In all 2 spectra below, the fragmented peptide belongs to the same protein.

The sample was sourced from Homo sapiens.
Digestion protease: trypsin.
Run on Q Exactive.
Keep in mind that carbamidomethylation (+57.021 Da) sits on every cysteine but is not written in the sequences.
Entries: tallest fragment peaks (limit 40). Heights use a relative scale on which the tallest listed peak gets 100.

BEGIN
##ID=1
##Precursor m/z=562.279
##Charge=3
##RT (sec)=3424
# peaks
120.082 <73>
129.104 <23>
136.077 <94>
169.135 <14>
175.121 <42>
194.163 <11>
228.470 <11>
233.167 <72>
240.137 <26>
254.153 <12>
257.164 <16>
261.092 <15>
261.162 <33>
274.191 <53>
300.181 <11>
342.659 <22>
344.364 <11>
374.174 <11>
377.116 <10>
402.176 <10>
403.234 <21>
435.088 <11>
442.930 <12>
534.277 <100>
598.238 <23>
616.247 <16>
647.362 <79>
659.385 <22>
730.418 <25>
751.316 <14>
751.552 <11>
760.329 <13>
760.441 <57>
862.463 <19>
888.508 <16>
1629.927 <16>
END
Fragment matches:
175.121 y1 +R
274.191 y2 +V
403.234 y3 +E
534.277 y4 +M
647.362 y5 +I
760.441 y6 +L
888.508 y7 +Q
257.164 y2-NH3
240.137 b2-H2O
616.247 b5-H2O
261.092 internal-ME
377.116 internal-CDT
136.077 Imm-Y
Assignment: EKCDTYQLIMEVR [0.99]

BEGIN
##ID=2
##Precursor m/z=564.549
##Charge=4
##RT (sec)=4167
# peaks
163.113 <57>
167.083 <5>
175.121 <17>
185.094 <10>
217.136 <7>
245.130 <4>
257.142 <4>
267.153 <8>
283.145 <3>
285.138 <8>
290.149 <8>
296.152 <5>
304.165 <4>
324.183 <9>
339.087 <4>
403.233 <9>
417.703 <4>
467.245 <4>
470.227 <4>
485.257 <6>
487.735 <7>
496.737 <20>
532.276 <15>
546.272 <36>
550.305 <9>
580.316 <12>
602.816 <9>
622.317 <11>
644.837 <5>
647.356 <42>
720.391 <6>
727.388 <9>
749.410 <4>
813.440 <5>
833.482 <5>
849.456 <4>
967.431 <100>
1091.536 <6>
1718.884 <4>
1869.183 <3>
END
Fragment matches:
175.121 y1 +R
290.149 y2 +D
403.233 y3 +L
550.305 y4 +F
647.356 y5 +P
324.183 y5++
849.456 y7 +TT
285.138 b2 +HF
485.257 b4 +SI
622.317 b5 +H
417.703 b7++ +PD
496.737 b9++ +TG
1091.536 b10 +V
546.272 b10++
602.816 b11++ +I
467.245 b4-H2O
487.735 b9-H2O++
257.142 a2
217.136 internal-PF-CO
245.130 internal-PF
470.227 internal-PDTGV
Assignment: HFSIHPDTGVITTTTPFLDR [0.99]

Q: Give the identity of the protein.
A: Desmocollin-1 (DSC1, Q08554).

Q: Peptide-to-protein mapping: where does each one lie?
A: HFSIHPDTGVITTTTPFLDR (293-312), EKCDTYQLIMEVR (313-325).

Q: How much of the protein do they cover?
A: covered=33; length=894 residues; coverage=4%